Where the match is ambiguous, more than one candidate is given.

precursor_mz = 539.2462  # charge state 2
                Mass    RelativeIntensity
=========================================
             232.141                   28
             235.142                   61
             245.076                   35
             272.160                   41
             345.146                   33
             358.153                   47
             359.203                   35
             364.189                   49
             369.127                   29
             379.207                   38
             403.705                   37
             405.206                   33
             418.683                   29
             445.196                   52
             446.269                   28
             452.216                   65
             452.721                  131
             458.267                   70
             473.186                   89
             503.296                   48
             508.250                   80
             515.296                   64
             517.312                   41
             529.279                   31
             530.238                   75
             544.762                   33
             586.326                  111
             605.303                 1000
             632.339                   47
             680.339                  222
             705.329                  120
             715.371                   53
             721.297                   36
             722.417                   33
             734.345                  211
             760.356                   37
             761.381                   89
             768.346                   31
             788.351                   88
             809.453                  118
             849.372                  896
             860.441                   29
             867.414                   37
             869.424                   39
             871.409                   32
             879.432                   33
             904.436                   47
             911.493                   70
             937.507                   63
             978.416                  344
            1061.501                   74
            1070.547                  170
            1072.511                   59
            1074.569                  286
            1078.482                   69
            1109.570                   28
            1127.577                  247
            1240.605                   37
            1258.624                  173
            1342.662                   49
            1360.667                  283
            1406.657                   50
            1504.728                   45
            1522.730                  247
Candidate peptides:
1. VEDEPEFGR	firm, 99%
Calculated mass: 1076.4775 Da | Explained intensity: 40% | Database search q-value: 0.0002 | Observed mass: 1076.478 Da
Matched peaks: 605.303 -> y5+ | 849.372 -> y7+ | 978.416 -> y8+ | 734.345 -> y6+ | 473.186 -> b4+ | 508.250 -> y4+ | 530.238 -> prec-H2O++ | 379.207 -> y3+ | 232.141 -> y2+

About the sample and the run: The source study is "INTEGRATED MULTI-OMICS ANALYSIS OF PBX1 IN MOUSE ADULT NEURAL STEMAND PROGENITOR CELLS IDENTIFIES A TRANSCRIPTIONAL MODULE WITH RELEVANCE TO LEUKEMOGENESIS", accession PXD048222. Sample source (organism): Mus musculus. The protease used was trypsin. The data come from timsTOF Pro 2. Note that fragments of known charge are reported as if singly charged.